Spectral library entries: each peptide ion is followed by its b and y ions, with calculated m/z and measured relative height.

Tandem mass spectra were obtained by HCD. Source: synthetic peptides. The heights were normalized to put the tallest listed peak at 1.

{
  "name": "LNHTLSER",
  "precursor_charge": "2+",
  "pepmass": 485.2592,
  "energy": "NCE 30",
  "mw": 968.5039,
  "peak_mz": [175.119,228.134,365.193,371.696,391.194,428.717,466.241,504.278,605.325,742.384,856.427],
  "i": [0.43,0.11,0.19,1.00,0.20,0.32,0.03,0.39,0.80,0.45,0.07],
  "ion": ["y1","b2","b3","y6(2+)","y3","y7(2+)","b4","y4","y5","y6","y7"]
}

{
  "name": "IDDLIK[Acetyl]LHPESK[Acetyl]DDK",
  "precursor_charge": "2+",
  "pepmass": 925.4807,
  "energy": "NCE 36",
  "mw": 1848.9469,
  "peak_mz": [147.113,229.118,262.140,344.145,377.167,457.229,547.272,570.313,634.304,740.419,763.347,860.400,997.458,1110.543,1280.648],
  "i": [0.14,0.19,0.17,0.95,0.05,0.25,0.04,0.07,0.29,0.05,0.13,1.00,0.27,0.05,0.14],
  "ion": ["y1","b2","y2","b3","y3","b4","y4","b5","y5","b6","y6","y7","y8","y9","y10"]
}

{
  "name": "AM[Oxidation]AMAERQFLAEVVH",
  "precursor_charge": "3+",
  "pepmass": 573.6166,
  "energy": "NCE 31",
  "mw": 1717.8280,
  "peak_mz": [156.077,219.080,255.145,290.117,354.214,453.202,483.256,526.736,549.806,554.293,583.278,614.328,618.797,649.846,667.377,683.318,715.366,750.885,814.446,824.403,905.397],
  "i": [1.00,0.30,0.26,0.20,0.06,0.03,0.04,0.02,0.02,0.11,0.01,0.05,0.01,0.20,0.05,0.01,0.20,0.56,0.02,0.02,0.02],
  "ion": ["y1","b2","y2","b3","y3","b8(2+)","y4","b9(2+)","y9(2+)","y5","b10(2+)","y10(2+)","b11(2+)","y11(2+)","y6","b12(2+)","y12(2+)","y13(2+)","y7","y14(2+)","b8"]
}

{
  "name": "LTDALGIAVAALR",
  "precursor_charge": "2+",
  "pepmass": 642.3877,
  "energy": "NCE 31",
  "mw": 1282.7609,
  "peak_mz": [175.119,215.139,288.203,330.166,359.240,401.203,430.277,514.287,529.346,571.309,600.383,684.393,713.467,770.488,883.572,954.609,1069.636,1170.684],
  "i": [0.05,0.10,0.02,0.20,0.05,0.28,0.11,0.05,0.13,0.07,0.44,0.02,0.17,1.00,0.32,0.08,0.24,0.04],
  "ion": ["y1","b2","y2","b3","y3","b4","y4","b5","y5","b6","y6","b7","y7","y8","y9","y10","y11","y12"]
}

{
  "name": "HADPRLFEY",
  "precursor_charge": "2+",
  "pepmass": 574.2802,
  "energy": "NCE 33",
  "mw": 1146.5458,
  "peak_mz": [182.081,209.103,324.130,419.222,483.743,824.430,939.457,966.479,1010.494],
  "i": [0.04,0.20,0.21,0.01,0.05,1.00,0.04,0.01,0.06],
  "ion": ["y1","b2","b3","b7(2+)","b8(2+)","y6","y7","b8","y8"]
}

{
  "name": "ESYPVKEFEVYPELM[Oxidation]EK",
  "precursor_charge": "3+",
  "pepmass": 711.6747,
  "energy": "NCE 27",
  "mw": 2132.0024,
  "peak_mz": [217.082,380.145,381.689,423.191,463.220,536.275,555.261,604.795,665.317,762.370,779.379,833.404,877.440,925.434,958.971,980.472,1024.502,1109.515,1153.545,1208.583,1371.647],
  "i": [0.04,0.02,0.51,0.03,0.19,0.07,0.05,0.03,0.06,1.00,0.03,0.02,0.15,0.20,0.04,0.02,0.06,0.16,0.01,0.15,0.03],
  "ion": ["b2","b3","y6(2+)","y3","y7(2+)","y4","b9(2+)","b10(2+)","y5","y6","y12(2+)","b7","y14(2+)","y7","y15(2+)","b8","y8","b9","y9","b10","b11"]
}

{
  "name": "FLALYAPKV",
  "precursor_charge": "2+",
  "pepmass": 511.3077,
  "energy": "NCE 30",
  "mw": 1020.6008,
  "peak_mz": [118.086,246.181,261.160,332.197,343.234,414.271,445.281,577.334,679.381,690.419,761.456,874.540],
  "i": [0.03,0.07,0.58,0.30,0.73,0.21,0.02,0.29,0.01,0.19,1.00,0.11],
  "ion": ["y1","y2","b2","b3","y3","y4","b4","y5","b6","y6","y7","y8"]
}

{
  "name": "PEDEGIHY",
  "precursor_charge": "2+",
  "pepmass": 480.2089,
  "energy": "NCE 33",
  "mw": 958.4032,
  "peak_mz": [182.081,227.103,319.140,342.130,389.672,432.224,471.172,489.246,528.194,618.288,641.278,733.315,862.358],
  "i": [0.60,0.22,1.00,0.27,0.10,0.05,0.06,0.14,0.24,0.15,0.13,0.28,0.35],
  "ion": ["y1","b2","y2","b3","b7(2+)","y3","b4","y4","b5","y5","b6","y6","y7"]
}

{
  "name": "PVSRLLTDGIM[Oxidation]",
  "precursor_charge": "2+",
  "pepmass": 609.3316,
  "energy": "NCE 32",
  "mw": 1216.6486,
  "peak_mz": [166.053,197.128,279.137,336.159,440.262,441.756,451.186,470.267,552.233,553.346,666.430,767.477,882.504,939.526,1021.535,1052.610,1120.603],
  "i": [1.00,0.06,0.08,0.04,0.06,0.04,0.03,0.12,0.02,0.05,0.16,0.07,0.30,0.63,0.12,0.38,0.03],
  "ion": ["y1","b2","y2","y3","b4","b8(2+)","y4","b9(2+)","y5","b5","b6","b7","b8","b9","y9","b10","y10"]
}

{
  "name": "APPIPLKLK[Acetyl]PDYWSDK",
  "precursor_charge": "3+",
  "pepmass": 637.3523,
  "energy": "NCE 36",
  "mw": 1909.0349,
  "peak_mz": [147.113,169.097,262.140,266.150,349.172,379.234,455.701,535.251,540.753,661.343,698.314,717.885,766.411,813.341,822.953,871.480,910.394,1080.500,1193.584,1321.679,1434.763,1531.816],
  "i": [0.17,0.51,0.15,0.18,0.34,0.04,0.04,0.22,0.02,0.32,0.32,0.07,0.58,0.07,0.05,0.04,1.00,0.30,0.27,0.13,0.03,0.11],
  "ion": ["y1","b2","y2","b3","y3","b4","y7(2+)","y4","y8(2+)","y10(2+)","y5","y11(2+)","y12(2+)","y6","y13(2+)","y14(2+)","y7","y8","y9","y10","y11","y12"]
}

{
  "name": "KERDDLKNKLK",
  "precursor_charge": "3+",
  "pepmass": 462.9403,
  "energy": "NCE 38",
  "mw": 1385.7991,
  "peak_mz": [147.113,260.197,322.654,372.261,500.265,502.335,529.273,620.854,629.859,644.300,757.384,885.479,999.522],
  "i": [0.66,0.31,0.22,0.25,0.19,0.47,0.16,0.19,0.09,1.00,0.34,0.22,0.28],
  "ion": ["y1","y2","b5(2+)","y6(2+)","b8(2+)","y4","b4","b10(2+)","y10(2+)","b5","b6","b7","b8"]
}

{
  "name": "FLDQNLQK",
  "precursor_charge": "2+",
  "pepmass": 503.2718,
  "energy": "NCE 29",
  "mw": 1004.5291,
  "peak_mz": [147.113,261.160,275.171,376.187,388.255,429.738,502.298,630.357,731.372,745.384,858.468],
  "i": [0.21,0.17,0.07,0.02,0.02,0.02,0.09,0.12,0.01,1.00,0.28],
  "ion": ["y1","b2","y2","b3","y3","y7(2+)","y4","y5","b6","y6","y7"]
}

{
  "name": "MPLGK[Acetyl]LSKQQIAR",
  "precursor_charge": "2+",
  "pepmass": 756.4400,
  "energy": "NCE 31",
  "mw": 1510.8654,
  "peak_mz": [175.119,229.101,246.156,342.185,359.240,399.206,487.299,557.341,569.312,585.851,615.357,633.866,642.393,682.396,690.920,743.452,769.428,830.484,897.523,943.568,1025.581,1113.674,1153.640,1170.695,1266.724,1283.779,1337.761,1380.832],
  "i": [0.11,0.07,0.07,0.17,0.04,0.05,0.07,0.05,0.14,0.36,0.14,0.01,0.20,0.12,1.00,0.10,0.02,0.54,0.02,0.48,0.01,0.13,0.04,0.50,0.02,0.29,0.02,0.08],
  "ion": ["y1","b2","y2","b3","y3","b4","y4","y9(2+)","b5","y10(2+)","y5","b11(2+)","y11(2+)","b6","y12(2+)","y6","b7","y7","b8","y8","b9","y9","b10","y10","b11","y11","b12","y12"]
}

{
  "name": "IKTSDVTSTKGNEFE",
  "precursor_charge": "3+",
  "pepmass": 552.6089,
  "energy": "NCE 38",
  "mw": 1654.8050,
  "peak_mz": [148.060,242.186,273.150,295.129,343.234,373.208,430.266,545.293,616.828,644.361,681.349,723.331,745.409,824.378,832.441,911.411,933.489,1012.458],
  "i": [1.00,0.28,0.03,0.27,0.09,0.01,0.02,0.22,0.03,0.14,0.04,0.06,0.05,0.04,0.03,0.07,0.04,0.02],
  "ion": ["y1","b2","b5(2+)","y2","b3","b7(2+)","b4","b5","b12(2+)","b6","b13(2+)","y6","b7","y7","b8","y8","b9","y9"]
}